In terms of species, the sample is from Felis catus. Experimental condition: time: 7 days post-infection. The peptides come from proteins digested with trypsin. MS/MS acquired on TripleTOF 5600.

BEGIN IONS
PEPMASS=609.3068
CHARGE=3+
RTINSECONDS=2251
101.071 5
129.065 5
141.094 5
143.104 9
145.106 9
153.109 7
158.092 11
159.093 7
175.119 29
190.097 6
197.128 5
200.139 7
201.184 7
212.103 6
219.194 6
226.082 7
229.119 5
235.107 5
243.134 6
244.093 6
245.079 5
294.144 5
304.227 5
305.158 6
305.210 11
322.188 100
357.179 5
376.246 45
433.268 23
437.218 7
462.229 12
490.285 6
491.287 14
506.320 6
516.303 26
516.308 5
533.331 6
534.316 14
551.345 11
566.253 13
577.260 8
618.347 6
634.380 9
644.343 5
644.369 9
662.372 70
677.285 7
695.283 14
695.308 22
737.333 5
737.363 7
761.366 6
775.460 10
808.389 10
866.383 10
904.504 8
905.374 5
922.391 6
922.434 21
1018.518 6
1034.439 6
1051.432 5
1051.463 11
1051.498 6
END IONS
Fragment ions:
mz,ion
175.12,y1 +R
322.19,y2 +F
437.22,y3 +D
566.25,y4 +E
695.31,y5 +E
808.39,y6 +I
922.43,y7 +N
1051.46,y8 +E
376.25,b1 +[iTRAQ8plex]-A
433.27,b2 +G
534.32,b3 +T
662.37,b4 +Q
775.46,b5 +I
904.50,b6 +E
158.09,y1-NH3
305.16,y2-NH3
677.29,y5-H2O
1034.44,y8-NH3
516.31,b3-H2O
644.37,b4-H2O
506.32,a3
634.38,a4
226.08,int. EN-H2O
243.13,int. IE
244.09,int. EN
245.08,int. ED
357.18,int. IEN
101.07,imm. Q
305.21,cleaved tag
Best candidate: [iTRAQ8plex]-AGTQIENIEEDFR (high)
Theoretical neutral mass: 1824.9161 Da; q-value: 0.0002